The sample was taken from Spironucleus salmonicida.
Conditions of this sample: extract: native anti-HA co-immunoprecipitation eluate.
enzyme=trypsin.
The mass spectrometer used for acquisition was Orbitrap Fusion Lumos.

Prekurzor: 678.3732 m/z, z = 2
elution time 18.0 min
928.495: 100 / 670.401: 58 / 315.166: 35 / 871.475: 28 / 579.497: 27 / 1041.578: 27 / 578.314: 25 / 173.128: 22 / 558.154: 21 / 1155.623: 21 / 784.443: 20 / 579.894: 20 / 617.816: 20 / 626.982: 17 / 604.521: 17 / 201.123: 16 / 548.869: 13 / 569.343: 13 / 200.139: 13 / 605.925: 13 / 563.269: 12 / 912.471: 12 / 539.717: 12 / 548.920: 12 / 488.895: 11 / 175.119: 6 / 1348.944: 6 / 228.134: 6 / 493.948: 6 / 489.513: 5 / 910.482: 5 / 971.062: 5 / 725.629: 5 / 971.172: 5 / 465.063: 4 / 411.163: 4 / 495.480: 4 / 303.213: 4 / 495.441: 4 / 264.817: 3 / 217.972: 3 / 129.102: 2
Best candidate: SLNLGSNPAAQKR (very strong)
PTMs: none; Elemental formula: C56H98N20O19; Theoretical neutral mass: 1354.7317 Da; From protein: Uncharacterized protein (SS50377_14761, V6LLV6); Protein positions: 133-145; Taxon: Spironucleus salmonicida; Precursor neutral mass: 1354.732 Da; Stretches of unproven order: S1-L2, P8-Q11
Fragment ions:
928.495: 100 <y(9)> / 670.401: 58 <y(6)> / 315.166: 35 <b(3)> / 871.475: 28 <y(8)> / 579.497: 27 <?> / 1041.578: 27 <y(10)> / 578.314: 25 <y(11)²⁺> / 173.128: 22 <a(2)> / 558.154: 21 <?> / 1155.623: 21 <y(11)> / 784.443: 20 <y(7)> / 579.894: 20 <?> / 617.816: 20 <?> / 626.982: 17 <?> / 604.521: 17 <?> / 201.123: 16 <b(2)> / 548.869: 13 <?> / 569.343: 13 <?> / 200.139: 13 <LN-CO internal> / 605.925: 13 <?> / 563.269: 12 <?> / 912.471: 12 <?> / 539.717: 12 <?> / 548.920: 12 <?> / 488.895: 11 <?> / 175.119: 6 <y(1)> / 1348.944: 6 <?> / 228.134: 6 <LN internal> / 493.948: 6 <?> / 489.513: 5 <?> / 910.482: 5 <y(9)-H2O> / 971.062: 5 <?> / 725.629: 5 <?> / 971.172: 5 <?> / 465.063: 4 <?> / 411.163: 4 <?> / 495.480: 4 <?> / 303.213: 4 <y(2)> / 495.441: 4 <?> / 264.817: 3 <?> / 217.972: 3 <?> / 129.102: 2 <?>